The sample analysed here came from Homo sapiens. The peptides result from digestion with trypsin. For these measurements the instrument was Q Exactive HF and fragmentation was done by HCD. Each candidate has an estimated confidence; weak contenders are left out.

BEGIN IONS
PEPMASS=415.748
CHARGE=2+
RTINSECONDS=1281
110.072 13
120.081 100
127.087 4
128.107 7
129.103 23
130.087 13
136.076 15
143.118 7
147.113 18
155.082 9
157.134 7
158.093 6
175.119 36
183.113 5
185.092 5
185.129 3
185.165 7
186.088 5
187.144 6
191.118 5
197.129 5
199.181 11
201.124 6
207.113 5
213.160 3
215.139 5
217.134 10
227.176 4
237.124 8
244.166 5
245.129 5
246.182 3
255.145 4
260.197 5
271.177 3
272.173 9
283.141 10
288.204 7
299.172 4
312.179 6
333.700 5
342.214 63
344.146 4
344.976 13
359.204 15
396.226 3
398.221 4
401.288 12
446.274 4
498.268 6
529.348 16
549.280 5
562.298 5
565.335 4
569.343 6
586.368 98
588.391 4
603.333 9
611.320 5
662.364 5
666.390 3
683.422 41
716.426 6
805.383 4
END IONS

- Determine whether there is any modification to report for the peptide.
  No reportable modification.

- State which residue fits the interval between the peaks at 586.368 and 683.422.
  The spacing of 97.054 matches proline (P), whose residue mass is 97.053.

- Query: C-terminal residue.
  R, that is, arginine.

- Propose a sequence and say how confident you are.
  FPGQILR
Confidence: 99%
Other possibilities: none in contention

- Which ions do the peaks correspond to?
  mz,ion
175.119,y1
288.204,y2
401.288,y3
529.348,y4
586.368,y5
683.422,y6
342.214,y6^2
245.129,b2
158.093,y1-NH3
271.177,y2-NH3
569.343,y5-NH3
666.390,y6-NH3
333.700,y6-NH3^2
217.134,a2
127.087,int. PG-CO
155.082,int. PG
186.088,int. GQ
199.181,int. IL-CO
227.176,int. IL
283.141,int. PGQ
299.172,int. GQI
396.226,int. PGQI
120.081,F immonium